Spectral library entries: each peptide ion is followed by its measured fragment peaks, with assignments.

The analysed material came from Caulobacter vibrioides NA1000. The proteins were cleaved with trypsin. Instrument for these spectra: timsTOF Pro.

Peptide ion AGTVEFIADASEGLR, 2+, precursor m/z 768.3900
1) 311.17 (11) [b4-H2O+]
2) 329.18 (11) [b4+]
3) 430.23 (6) [a5+]
4) 440.22 (10) [b5-H2O+]
5) 442.23 (6)
6) 444.29 (6)
7) 458.22 (9) [b5+]
8) 474.27 (10) [y4+]
9) 523.34 (6)
10) 561.29 (23) [y5+]
11) 564.80 (6)
12) 570.27 (8)
13) 587.28 (22) [b6-H2O+]
14) 589.30 (6)
15) 605.29 (19) [b6+]
16) 605.30 (13)
17) 629.33 (7)
18) 632.33 (27) [y6+]
19) 654.34 (10)
20) 676.32 (9)
21) 682.35 (9)
22) 690.39 (6)
23) 700.37 (21) [b7-H2O+]
24) 747.37 (36) [y7+]
25) 759.38 (18) [p-H2O++]
26) 771.40 (11) [b8-H2O+]
27) 789.41 (7) [b8+]
28) 800.38 (7) [y8-H2O+]
29) 818.40 (100) [y8+]
30) 904.45 (6) [b9+]
31) 907.91 (7)
32) 931.49 (45) [y9+]
33) 957.45 (10) [b10-H2O+]
34) 1078.55 (60) [y10+]
35) 1207.59 (25) [y11+]
36) 1307.67 (6)
37) 1472.73 (17)
38) 1534.70 (15)
39) 1535.76 (40) [p+]
40) 1536.73 (18)
Posterior probability: 99%